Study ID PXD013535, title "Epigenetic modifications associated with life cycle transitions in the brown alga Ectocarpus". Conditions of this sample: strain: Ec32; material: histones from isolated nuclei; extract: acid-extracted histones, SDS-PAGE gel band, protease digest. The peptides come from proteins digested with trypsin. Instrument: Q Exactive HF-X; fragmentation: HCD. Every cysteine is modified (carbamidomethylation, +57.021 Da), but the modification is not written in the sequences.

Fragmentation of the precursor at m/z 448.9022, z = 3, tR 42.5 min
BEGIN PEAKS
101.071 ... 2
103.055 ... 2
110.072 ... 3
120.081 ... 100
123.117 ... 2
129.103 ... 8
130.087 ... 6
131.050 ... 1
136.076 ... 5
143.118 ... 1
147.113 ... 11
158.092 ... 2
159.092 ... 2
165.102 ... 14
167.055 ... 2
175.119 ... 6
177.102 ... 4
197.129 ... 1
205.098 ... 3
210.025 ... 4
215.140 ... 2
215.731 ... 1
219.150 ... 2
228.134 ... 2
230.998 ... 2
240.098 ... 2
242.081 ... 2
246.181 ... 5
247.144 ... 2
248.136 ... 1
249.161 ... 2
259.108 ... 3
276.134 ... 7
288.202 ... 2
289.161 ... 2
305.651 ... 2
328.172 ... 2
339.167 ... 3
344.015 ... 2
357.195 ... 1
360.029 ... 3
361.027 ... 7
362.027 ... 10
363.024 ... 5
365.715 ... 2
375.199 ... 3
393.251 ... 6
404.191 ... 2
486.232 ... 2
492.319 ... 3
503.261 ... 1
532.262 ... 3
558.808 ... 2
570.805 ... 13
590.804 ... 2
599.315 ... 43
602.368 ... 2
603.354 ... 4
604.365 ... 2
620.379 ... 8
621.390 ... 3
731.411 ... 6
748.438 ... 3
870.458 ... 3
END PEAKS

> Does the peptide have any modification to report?
No.

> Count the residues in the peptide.
It has 13 residues.

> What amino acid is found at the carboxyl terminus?
Arginine (R).

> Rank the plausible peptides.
{"FGGGRPQLGWGGR": "99%"}

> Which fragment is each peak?
120.081	imm. F
599.315	y12^2
570.805	y11^2
175.119	y1
177.102	a2
870.458	b9
532.262	y5
205.098	b2
158.092	y1-NH3
159.092	imm. W
590.804	y12-NH3^2
328.172	int(GGGR)
101.071	imm. Q
289.161	y3
Further peaks fit a co-eluting peptide: FQQVFVK, charge 2, m/z 448.26; its peaks: y1 147.113, y2 246.181, b2 276.134, y3 393.251, b3 404.191, y4 492.319, b4 503.261, y5 620.379, y6 748.438